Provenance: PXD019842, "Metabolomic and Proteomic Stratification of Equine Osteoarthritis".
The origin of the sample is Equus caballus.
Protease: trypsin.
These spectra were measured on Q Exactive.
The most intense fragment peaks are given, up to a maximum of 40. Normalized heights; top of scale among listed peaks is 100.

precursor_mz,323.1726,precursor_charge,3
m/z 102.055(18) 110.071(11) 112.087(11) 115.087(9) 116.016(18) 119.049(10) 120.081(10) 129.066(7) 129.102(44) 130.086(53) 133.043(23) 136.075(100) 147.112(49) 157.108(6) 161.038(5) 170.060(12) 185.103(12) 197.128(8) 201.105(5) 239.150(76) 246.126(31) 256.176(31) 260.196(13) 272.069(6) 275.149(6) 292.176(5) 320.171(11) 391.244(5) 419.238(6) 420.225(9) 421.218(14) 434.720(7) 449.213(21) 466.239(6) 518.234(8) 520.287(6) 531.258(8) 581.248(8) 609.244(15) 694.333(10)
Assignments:
ion	m/z
imm. E	102.055
imm. R-NH3	112.087
b(2)-NH3²⁺	120.081
y(1)-H2O	129.102
y(1)-NH3	130.086
imm. C(cam)	133.043
imm. Y	136.075
y(1)	147.112
b(2)-NH3	239.150
b(2)	256.176
y(2)	260.196
int. RY-CO	292.176
int. RY	320.171
a(3)	391.244
b(3)	419.238
y(3)	420.225
y(6)²⁺	434.720
int. RYE	449.213
b(4)-NH3	531.258
int. RYEC[Carbamidomethyl]	609.244
Peptide call: VRYEC[Carbamidomethyl]IK
Estimated probability: 99%
Elemental formula: C42H70N12O12S
Mass error: +0.3 ppm
Backbone bonds with an ion: 6 of 6
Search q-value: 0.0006
Source protein: Complement factor H (CFH, F6ZQ77)
Protein positions: 1027-1033
Protein's organism: Equus caballus
Order taken from the database: none